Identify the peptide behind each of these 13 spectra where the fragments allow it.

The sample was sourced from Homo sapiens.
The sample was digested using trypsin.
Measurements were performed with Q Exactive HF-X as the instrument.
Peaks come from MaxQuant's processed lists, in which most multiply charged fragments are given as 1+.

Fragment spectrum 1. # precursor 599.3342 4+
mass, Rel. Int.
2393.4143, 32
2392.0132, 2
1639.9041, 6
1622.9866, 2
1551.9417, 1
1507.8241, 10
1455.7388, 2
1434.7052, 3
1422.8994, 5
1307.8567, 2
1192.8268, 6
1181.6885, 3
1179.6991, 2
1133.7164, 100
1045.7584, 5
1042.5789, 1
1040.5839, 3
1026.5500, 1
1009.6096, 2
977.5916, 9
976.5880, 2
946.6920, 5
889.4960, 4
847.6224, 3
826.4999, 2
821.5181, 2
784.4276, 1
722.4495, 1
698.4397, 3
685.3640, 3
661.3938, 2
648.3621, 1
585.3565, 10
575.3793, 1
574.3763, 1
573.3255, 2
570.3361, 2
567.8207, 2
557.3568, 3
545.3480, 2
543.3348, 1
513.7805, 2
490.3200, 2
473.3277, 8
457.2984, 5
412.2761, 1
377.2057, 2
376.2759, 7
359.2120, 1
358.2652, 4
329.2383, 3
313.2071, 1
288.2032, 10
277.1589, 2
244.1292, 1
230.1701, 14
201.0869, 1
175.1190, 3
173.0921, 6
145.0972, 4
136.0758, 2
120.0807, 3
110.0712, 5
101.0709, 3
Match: (tmt)-VQQLQISVDQHGDNLK(tmt)N
Reliability: 0.90
Close rivals: nothing close
Ions assigned:
* 490.32 = y2+
* 889.50 = y6+
* 1026.55 = y7+
* 513.78 = y7++
* 1455.74 = y11+
* 329.24 = b1+
* 457.30 = b2+
* 585.36 = b3+
* 698.44 = b4+
* 826.50 = b5+
* 557.36 = a3+
* 101.07 = Imm-Q
* 110.07 = Imm-H
* 230.17 = tag ion

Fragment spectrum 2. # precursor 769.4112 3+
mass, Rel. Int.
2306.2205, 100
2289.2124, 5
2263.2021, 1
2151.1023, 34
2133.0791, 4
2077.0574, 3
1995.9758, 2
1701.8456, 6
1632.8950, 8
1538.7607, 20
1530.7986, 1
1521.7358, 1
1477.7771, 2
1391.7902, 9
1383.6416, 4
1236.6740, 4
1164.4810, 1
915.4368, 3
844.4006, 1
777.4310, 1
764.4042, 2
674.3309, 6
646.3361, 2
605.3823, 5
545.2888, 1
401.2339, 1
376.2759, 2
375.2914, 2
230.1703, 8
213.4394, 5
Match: (tmt)-GNSGEP(ox)GAP(ox)GSK(tmt)GDTGAK(tmt)
Reliability: 0.40
Close rivals: none of these, 0.60
Ions assigned:
* 376.28 = y1+
* 605.38 = y4+
* 777.43 = y6+
* 1391.79 = y10+
* 1632.90 = y13+
* 401.23 = b2+
* 545.29 = b4+
* 674.33 = b5+
* 844.40 = b7+
* 915.44 = b8+
* 1701.85 = b14+
* 646.34 = a5+
* 2306.22 = precursor+
* 230.17 = tag ion

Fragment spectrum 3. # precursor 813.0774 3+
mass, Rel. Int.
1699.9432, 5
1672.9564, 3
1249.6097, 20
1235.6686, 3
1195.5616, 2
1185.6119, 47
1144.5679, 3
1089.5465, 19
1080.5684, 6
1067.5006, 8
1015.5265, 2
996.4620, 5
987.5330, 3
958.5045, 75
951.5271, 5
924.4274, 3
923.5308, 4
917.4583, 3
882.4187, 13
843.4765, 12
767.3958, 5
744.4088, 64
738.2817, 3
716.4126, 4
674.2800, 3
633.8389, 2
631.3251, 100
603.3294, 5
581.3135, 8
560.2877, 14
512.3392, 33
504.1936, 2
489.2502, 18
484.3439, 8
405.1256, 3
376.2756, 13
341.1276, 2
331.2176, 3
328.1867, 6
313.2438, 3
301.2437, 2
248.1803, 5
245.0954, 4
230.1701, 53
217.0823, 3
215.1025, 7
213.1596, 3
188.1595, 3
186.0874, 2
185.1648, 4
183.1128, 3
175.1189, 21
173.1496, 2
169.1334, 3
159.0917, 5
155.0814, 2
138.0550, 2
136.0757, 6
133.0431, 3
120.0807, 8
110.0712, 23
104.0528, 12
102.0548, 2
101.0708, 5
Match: (tmt)-SGDAAIVDMVPGK(tmt)PM(ox)C(cam)VES
Reliability: 0.60
Close rivals: (tmt)-SGDAAIVDMVPGK(tmt)P(ox)MC(cam)VES, 0.35
Same sequence; the site is what is uncertain.
Ions assigned for the first candidate:
* 738.28 = y6+
* 1249.61 = y9+
* 489.25 = b3+
* 560.29 = b4+
* 631.33 = b5+
* 744.41 = b6+
* 843.48 = b7+
* 958.50 = b8+
* 1089.55 = b9+
* 1699.94 = b13+
* 217.08 = y2-H2O+
* 674.28 = y6-CH4SO+
* 1185.61 = y9-CH4SO+
* 603.33 = a5+
* 716.41 = a6+
* 155.08 = PG internal
* 185.16 = IV-CO internal
* 213.16 = IV internal
* 215.10 = VD internal
* 245.10 = PM(ox) internal
* 328.19 = IVD internal
* 405.13 = PM(ox)C(cam) internal
* 504.19 = PM(ox)C(cam)V internal
* 512.34 = PGK(tmt) internal
* 102.05 = Imm-E
* 104.05 = Imm-M
* 133.04 = Imm-C(cam)
* 230.17 = tag ion

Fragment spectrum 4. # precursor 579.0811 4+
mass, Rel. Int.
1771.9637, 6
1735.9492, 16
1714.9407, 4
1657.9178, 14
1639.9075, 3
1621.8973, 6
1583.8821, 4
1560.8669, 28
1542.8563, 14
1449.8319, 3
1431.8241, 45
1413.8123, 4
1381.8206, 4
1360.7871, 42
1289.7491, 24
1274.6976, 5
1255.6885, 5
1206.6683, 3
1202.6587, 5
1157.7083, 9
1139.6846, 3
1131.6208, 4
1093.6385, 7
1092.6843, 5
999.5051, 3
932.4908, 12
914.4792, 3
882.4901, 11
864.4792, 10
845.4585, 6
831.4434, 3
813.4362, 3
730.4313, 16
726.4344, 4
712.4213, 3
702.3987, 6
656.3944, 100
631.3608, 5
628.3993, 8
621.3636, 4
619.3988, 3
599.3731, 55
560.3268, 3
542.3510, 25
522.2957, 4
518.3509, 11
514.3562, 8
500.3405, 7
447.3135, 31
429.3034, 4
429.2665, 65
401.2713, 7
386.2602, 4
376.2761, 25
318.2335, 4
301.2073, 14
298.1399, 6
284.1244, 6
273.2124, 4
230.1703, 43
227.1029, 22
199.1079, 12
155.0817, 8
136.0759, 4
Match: (tmt)-AQLGGPEAAK(tmt)SDE(-h2o)TAAK(tmt)
Reliability: 0.85
Close rivals: none of these, 0.15
Ions assigned:
* 376.28 = y1+
* 447.31 = y2+
* 518.35 = y3+
* 619.40 = y4+
* 730.43 = y5+
* 845.46 = y6+
* 932.49 = y7+
* 1289.75 = y8+
* 1360.79 = y9+
* 1431.82 = y10+
* 1560.87 = y11+
* 1657.92 = y12+
* 1714.94 = y13+
* 1771.96 = y14+
* 301.21 = b1+
* 429.27 = b2+
* 542.35 = b3+
* 599.37 = b4+
* 656.39 = b5+
* 882.49 = b7+
* 1381.82 = b10+
* 1583.88 = b12+
* 429.30 = y2-H2O+
* 500.34 = y3-H2O+
* 712.42 = y5-H2O+
* 914.48 = y7-H2O+
* 1413.81 = y10-H2O+
* 1542.86 = y11-H2O+
* 1639.91 = y12-H2O+
* 864.48 = b7-H2O+
* 273.21 = a1+
* 401.27 = a2+
* 514.36 = a3+
* 628.40 = a5+
* 155.08 = GP internal
* 199.11 = PE-CO internal
* 227.10 = PE internal
* 284.12 = GPE internal
* 298.14 = PEA internal
* 560.33 = K(tmt)SD internal
* 631.36 = AK(tmt)SD internal
* 726.43 = PEAAK(tmt) internal
* 230.17 = tag ion

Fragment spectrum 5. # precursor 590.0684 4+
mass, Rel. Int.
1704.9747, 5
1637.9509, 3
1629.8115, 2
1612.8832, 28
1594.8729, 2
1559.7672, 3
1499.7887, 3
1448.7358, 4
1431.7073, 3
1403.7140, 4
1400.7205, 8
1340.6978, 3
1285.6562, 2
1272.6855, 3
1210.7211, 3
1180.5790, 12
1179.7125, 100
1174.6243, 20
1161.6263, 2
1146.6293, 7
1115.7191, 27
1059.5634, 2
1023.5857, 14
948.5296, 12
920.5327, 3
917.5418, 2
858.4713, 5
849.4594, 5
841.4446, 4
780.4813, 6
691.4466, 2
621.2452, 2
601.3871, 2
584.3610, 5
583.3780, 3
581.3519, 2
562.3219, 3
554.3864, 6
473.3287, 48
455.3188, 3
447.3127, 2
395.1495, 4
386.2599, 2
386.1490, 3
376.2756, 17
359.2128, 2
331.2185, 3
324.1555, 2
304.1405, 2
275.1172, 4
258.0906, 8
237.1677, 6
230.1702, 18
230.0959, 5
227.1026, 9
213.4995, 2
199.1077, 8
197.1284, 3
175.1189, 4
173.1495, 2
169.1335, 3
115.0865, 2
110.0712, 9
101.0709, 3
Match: VPEPC(cam)HPK(tmt)VPEPC(cam)QPK(tmt)
Reliability: 0.90
Close rivals: nothing close
Ions assigned:
* 376.28 = y1+
* 473.33 = y2+
* 237.17 = y2++
* 601.39 = y3+
* 858.47 = y5+
* 1637.95 = y10+
* 197.13 = b2+
* 1174.62 = b8+
* 1499.79 = b11+
* 455.32 = y2-H2O+
* 583.38 = y3-H2O+
* 584.36 = y3-NH3+
* 841.44 = y5-NH3+
* 169.13 = a2+
* 1146.63 = a8+
* 324.16 = PEP internal
* 386.15 = PC(cam)Q internal
* 395.15 = PC(cam)H internal
* 554.39 = PK(tmt)V internal
* 621.25 = PEPC(cam)H internal
* 691.45 = HPK(tmt)V internal
* 780.48 = PK(tmt)VPE internal
* 849.46 = PC(cam)HPK(tmt) internal
* 948.53 = PC(cam)HPK(tmt)V internal
* 101.07 = Imm-Q
* 110.07 = Imm-H
* 230.17 = tag ion

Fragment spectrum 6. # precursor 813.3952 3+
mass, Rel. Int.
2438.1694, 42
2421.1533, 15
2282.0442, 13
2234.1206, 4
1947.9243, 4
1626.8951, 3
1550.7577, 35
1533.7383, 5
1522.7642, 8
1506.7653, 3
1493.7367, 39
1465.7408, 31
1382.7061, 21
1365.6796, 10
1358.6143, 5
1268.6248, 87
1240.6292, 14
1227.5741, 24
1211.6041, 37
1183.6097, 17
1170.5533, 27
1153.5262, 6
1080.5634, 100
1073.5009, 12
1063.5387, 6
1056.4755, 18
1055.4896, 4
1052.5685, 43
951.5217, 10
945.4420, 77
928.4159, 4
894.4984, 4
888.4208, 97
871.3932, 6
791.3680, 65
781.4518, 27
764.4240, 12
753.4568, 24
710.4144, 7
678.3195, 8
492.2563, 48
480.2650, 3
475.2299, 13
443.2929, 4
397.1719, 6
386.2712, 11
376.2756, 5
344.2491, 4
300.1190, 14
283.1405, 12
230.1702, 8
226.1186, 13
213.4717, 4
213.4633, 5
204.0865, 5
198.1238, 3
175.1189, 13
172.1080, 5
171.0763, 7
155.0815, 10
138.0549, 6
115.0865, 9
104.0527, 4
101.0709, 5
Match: (tmt)-RGPP(ox)GAP(ox)GEMGPQGPP(ox)GEP(ox)GFR
Reliability: 0.70
Close rivals: none of these, 0.30
Ions assigned:
* 175.12 = y1+
* 492.26 = y4+
* 678.32 = y6+
* 791.37 = y7+
* 888.42 = y8+
* 945.44 = y9+
* 1073.50 = y10+
* 1170.55 = y11+
* 1227.57 = y12+
* 1358.61 = y13+
* 386.27 = b1+
* 443.29 = b2+
* 710.41 = b5+
* 781.45 = b6+
* 894.50 = b7+
* 951.52 = b8+
* 1080.56 = b9+
* 1211.60 = b10+
* 1268.62 = b11+
* 1365.68 = b12+
* 1493.74 = b13+
* 1550.76 = b14+
* 475.23 = y4-NH3+
* 871.39 = y8-NH3+
* 928.42 = y9-NH3+
* 1055.49 = y10-H2O+
* 1056.48 = y10-NH3+
* 1153.53 = y11-NH3+
* 764.42 = b6-NH3+
* 1063.54 = b9-NH3+
* 1533.74 = b14-NH3+
* 753.46 = a6+
* 1052.57 = a9+
* 1183.61 = a10+
* 1240.63 = a11+
* 1465.74 = a13+
* 1522.76 = a14+
* 2438.17 = precursor+
* 155.08 = GP internal
* 171.08 = P(ox)G internal
* 198.12 = PQ-CO internal
* 226.12 = PQ internal
* 283.14 = GPQ internal
* 300.12 = P(ox)GE internal
* 397.17 = PP(ox)GE internal
* 101.07 = Imm-Q
* 104.05 = Imm-M
* 230.17 = tag ion

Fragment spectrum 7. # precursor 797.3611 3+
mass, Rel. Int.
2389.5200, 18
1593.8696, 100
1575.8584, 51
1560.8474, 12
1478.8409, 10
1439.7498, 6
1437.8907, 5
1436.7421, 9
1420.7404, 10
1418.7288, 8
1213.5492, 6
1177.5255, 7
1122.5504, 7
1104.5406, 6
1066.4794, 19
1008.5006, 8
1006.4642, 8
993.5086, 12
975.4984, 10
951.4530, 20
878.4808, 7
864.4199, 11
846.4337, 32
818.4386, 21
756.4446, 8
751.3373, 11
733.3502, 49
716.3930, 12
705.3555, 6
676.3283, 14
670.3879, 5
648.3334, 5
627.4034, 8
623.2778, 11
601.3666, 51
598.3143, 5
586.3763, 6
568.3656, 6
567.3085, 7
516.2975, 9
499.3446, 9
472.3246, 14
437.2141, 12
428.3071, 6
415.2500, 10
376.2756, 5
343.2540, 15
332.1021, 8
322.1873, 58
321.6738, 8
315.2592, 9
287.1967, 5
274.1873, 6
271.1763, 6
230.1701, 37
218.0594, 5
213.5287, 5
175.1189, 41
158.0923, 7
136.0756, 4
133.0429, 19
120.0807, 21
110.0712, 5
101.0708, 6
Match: (tmt)-GQTC(cam)GLC(cam)GNFN(deam)SIQADDFR
Reliability: 0.99
Close rivals: nothing close
Ions assigned:
* 175.12 = y1+
* 322.19 = y2+
* 437.21 = y3+
* 623.28 = y5+
* 751.34 = y6+
* 864.42 = y7+
* 951.45 = y8+
* 1066.48 = y9+
* 1213.55 = y10+
* 415.25 = b2+
* 516.30 = b3+
* 676.33 = b4+
* 733.35 = b5+
* 846.43 = b6+
* 1006.46 = b7+
* 1177.53 = b9+
* 158.09 = y1-NH3+
* 648.33 = a4+
* 705.36 = a5+
* 818.44 = a6+
* 332.10 = C(cam)GN internal
* 101.07 = Imm-Q
* 120.08 = Imm-F
* 133.04 = Imm-C(cam)
* 230.17 = tag ion

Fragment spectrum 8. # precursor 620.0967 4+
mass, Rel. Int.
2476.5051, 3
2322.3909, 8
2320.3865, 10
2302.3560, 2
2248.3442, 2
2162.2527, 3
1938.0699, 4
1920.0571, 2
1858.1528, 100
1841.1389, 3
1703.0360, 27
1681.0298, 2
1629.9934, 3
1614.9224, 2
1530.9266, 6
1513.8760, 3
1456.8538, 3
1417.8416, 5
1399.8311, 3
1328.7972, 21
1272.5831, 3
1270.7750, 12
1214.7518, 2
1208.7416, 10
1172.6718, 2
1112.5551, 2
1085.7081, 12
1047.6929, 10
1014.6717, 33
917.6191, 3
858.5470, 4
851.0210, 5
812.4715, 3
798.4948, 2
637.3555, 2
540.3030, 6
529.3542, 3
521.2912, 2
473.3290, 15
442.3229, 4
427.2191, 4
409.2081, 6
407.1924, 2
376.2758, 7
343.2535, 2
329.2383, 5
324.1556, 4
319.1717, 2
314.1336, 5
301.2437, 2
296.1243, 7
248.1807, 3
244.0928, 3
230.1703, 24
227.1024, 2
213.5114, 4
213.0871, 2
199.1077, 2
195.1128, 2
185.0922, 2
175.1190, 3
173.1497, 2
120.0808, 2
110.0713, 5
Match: DPTLLPPETGGAGGEAPSK(tmt)PK(tmt)
Reliability: 0.99
Close rivals: nothing close
Ions assigned:
* 376.28 = y1+
* 473.33 = y2+
* 917.62 = y4+
* 1014.67 = y5+
* 1085.71 = y6+
* 1214.75 = y7+
* 1328.80 = y9+
* 1399.83 = y10+
* 1456.85 = y11+
* 1513.88 = y12+
* 1614.92 = y13+
* 1938.07 = y16+
* 213.09 = b2+
* 314.13 = b3+
* 427.22 = b4+
* 540.30 = b5+
* 637.36 = b6+
* 1920.06 = y16-H2O+
* 1172.67 = y20-H2O++
* 296.12 = b3-H2O+
* 409.21 = b4-H2O+
* 185.09 = a2+
* 244.09 = GGE internal
* 324.16 = PPE internal
* 230.17 = tag ion

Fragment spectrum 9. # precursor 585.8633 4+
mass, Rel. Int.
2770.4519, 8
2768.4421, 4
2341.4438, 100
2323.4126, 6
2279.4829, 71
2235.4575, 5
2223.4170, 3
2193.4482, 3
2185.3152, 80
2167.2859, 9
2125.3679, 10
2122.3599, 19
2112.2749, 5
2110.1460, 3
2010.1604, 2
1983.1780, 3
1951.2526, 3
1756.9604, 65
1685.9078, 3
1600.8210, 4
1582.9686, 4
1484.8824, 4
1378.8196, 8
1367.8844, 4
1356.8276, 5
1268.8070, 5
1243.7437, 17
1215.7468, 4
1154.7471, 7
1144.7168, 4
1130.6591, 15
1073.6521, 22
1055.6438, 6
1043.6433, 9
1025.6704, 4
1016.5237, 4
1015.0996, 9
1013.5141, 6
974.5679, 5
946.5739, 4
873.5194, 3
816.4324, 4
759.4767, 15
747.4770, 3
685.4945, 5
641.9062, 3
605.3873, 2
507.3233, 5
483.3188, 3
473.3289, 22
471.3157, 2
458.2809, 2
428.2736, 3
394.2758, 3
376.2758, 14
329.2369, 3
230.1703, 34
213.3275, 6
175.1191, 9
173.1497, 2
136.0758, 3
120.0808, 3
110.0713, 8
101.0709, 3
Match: (tmt)-GK(tmt)N(deam)NTVGLIQLNRPK(tmt)
Reliability: 0.95
Close rivals: nothing close
Ions assigned:
* 376.28 = y1+
* 473.33 = y2+
* 759.48 = b3+
* 873.52 = b4+
* 974.57 = b5+
* 1130.66 = b7+
* 1243.74 = b8+
* 1356.83 = b9+
* 1484.88 = b10+
* 946.57 = a5+
* 1215.75 = a8+
* 101.07 = Imm-Q
* 230.17 = tag ion

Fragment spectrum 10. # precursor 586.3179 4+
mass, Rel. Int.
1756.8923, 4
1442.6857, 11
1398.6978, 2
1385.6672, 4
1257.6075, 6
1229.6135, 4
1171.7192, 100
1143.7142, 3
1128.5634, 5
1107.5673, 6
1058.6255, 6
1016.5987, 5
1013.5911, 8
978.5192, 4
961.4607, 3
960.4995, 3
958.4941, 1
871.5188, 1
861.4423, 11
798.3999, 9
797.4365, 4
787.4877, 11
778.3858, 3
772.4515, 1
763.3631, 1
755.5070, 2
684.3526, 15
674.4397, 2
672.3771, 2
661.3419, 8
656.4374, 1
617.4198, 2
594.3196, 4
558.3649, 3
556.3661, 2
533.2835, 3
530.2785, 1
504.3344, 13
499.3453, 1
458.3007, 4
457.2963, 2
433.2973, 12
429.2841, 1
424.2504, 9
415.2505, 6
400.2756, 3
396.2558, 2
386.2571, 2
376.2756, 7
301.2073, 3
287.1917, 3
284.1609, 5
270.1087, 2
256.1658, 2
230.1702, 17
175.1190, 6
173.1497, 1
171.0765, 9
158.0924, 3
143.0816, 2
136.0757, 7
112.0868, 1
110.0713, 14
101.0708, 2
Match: (tmt)-GHP(ox)GPP(ox)GPP(ox)GEQGLP(ox)GLAGK(tmt)
Reliability: 0.70
Close rivals: none of these, 0.30
Ions assigned:
* 376.28 = y1+
* 433.30 = y2+
* 504.33 = y3+
* 617.42 = y4+
* 674.44 = y5+
* 787.49 = y6+
* 287.19 = b1+
* 424.25 = b2+
* 594.32 = b4+
* 861.44 = b7+
* 958.49 = b8+
* 1128.56 = b10+
* 1257.61 = b11+
* 1385.67 = b12+
* 1442.69 = b13+
* 778.39 = b14++
* 396.26 = a2+
* 1229.61 = a11+
* 284.16 = GLP(ox) internal
* 101.07 = Imm-Q
* 110.07 = Imm-H
* 230.17 = tag ion

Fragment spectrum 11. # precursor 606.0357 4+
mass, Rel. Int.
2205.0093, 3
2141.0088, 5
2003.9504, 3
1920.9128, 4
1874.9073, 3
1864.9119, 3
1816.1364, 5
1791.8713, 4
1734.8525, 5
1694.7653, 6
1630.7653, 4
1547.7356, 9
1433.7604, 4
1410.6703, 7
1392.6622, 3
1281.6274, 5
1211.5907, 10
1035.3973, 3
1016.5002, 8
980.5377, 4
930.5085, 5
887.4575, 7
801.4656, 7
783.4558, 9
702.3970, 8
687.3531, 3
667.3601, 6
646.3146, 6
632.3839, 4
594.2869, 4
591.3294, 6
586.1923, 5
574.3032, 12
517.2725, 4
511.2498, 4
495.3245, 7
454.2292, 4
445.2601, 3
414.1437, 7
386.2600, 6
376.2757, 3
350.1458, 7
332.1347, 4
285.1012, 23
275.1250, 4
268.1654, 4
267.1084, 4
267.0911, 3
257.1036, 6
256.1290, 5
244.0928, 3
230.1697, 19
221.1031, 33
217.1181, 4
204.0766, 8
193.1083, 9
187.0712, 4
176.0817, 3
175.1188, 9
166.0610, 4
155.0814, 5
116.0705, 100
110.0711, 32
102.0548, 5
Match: M(ox)HEGDEGPGHHHK(tmt)PGLGEGTP
Reliability: 0.75
Close rivals: MH(ox)EGDEGPGHHHK(tmt)PGLGEGTP, 0.10; none of these, 0.15
Same sequence; the site is what is uncertain.
Ions assigned for the first candidate:
* 116.07 = y1+
* 217.12 = y2+
* 285.10 = b2+
* 414.14 = b3+
* 586.19 = b5+
* 1694.77 = b13+
* 2205.01 = b19+
* 256.13 = y3-H2O+
* 221.10 = b2-CH4SO+
* 267.09 = b2-H2O+
* 350.15 = b3-CH4SO+
* 1630.77 = b13-CH4SO+
* 2141.01 = b19-CH4SO+
* 257.10 = a2+
* 244.09 = GEG internal
* 268.17 = PGL internal
* 454.23 = PGLGE internal
* 511.25 = PGLGEG internal
* 632.38 = HHK(tmt) internal
* 102.05 = Imm-E
* 110.07 = Imm-H
* 230.17 = tag ion

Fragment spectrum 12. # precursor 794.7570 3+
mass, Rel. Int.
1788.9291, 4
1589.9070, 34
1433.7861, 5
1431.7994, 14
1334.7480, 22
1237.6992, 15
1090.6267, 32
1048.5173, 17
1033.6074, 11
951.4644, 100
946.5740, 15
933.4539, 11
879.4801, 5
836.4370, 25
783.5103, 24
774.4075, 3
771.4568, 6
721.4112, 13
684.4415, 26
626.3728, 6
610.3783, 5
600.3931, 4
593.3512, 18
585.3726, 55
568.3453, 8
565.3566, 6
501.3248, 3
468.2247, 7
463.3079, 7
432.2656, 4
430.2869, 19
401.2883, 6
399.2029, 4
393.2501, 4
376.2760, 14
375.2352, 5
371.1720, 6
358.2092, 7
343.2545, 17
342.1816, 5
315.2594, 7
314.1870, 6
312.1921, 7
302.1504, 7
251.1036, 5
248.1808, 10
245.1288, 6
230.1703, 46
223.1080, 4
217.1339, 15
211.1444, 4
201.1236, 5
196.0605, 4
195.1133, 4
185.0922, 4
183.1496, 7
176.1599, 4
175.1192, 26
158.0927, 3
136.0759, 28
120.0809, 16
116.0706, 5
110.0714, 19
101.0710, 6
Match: (tmt)-LSYQN(deam)DPPFGSYVVPITVR
Reliability: 0.99
Close rivals: nothing close
Ions assigned:
* 175.12 = y1+
* 375.24 = y3+
* 585.37 = y5+
* 684.44 = y6+
* 783.51 = y7+
* 946.57 = y8+
* 1033.61 = y9+
* 1090.63 = y10+
* 1237.70 = y11+
* 1334.75 = y12+
* 1431.80 = y13+
* 343.25 = b1+
* 430.29 = b2+
* 593.35 = b3+
* 721.41 = b4+
* 836.44 = b5+
* 951.46 = b6+
* 1048.52 = b7+
* 158.09 = y1-NH3+
* 358.21 = y3-NH3+
* 568.35 = y5-NH3+
* 933.45 = b6-H2O+
* 315.26 = a1+
* 565.36 = a3+
* 183.15 = PI-CO internal
* 195.11 = PP internal
* 201.12 = TV internal
* 211.14 = PI internal
* 217.13 = PF-CO internal
* 223.11 = SY-CO internal
* 245.13 = PF internal
* 251.10 = SY internal
* 302.15 = PFG internal
* 312.19 = PIT internal
* 342.18 = PPF internal
* 399.20 = PPFG internal
* 101.07 = Imm-Q
* 120.08 = Imm-F
* 136.08 = Imm-Y
* 230.17 = tag ion

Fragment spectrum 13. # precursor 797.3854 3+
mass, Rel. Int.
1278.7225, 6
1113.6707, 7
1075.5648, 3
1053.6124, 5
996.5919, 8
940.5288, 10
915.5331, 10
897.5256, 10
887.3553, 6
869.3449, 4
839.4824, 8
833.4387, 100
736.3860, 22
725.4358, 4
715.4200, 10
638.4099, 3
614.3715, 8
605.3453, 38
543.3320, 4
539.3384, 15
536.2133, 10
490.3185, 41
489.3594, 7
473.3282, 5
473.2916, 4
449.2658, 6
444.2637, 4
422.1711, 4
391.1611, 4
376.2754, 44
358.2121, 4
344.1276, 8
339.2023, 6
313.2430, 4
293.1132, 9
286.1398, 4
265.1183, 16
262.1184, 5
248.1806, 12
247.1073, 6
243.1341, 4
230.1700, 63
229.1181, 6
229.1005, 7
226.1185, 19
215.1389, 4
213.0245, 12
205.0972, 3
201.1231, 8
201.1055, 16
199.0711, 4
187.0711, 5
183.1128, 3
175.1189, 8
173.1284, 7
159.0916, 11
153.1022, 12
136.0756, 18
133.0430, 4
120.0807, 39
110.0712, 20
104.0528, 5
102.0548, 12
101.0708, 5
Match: EYFGGFGEVESIELPMDNK(tmt)
Reliability: 0.90
Close rivals: nothing close
Ions assigned:
* 376.28 = y1+
* 490.32 = y2+
* 605.35 = y3+
* 736.39 = y4+
* 833.44 = y5+
* 1075.56 = y7+
* 293.11 = b2+
* 887.36 = b8+
* 473.29 = y2-NH3+
* 422.17 = b3-H2O+
* 536.21 = b5-H2O+
* 869.34 = b8-H2O+
* 102.05 = a1+
* 265.12 = a2+
* 173.13 = SI-CO internal
* 183.11 = SI-H2O internal
* 187.07 = GE internal
* 201.11 = PM-CO internal
* 201.12 = SI internal
* 205.10 = FG internal
* 215.14 = IE-CO internal
* 229.10 = PM internal
* 229.12 = EV internal
* 243.13 = IE internal
* 262.12 = FGG internal
* 286.14 = GEV internal
* 344.13 = PMD internal
* 391.16 = GFGE internal
* 104.05 = Imm-M
* 120.08 = Imm-F
* 136.08 = Imm-Y
* 230.17 = tag ion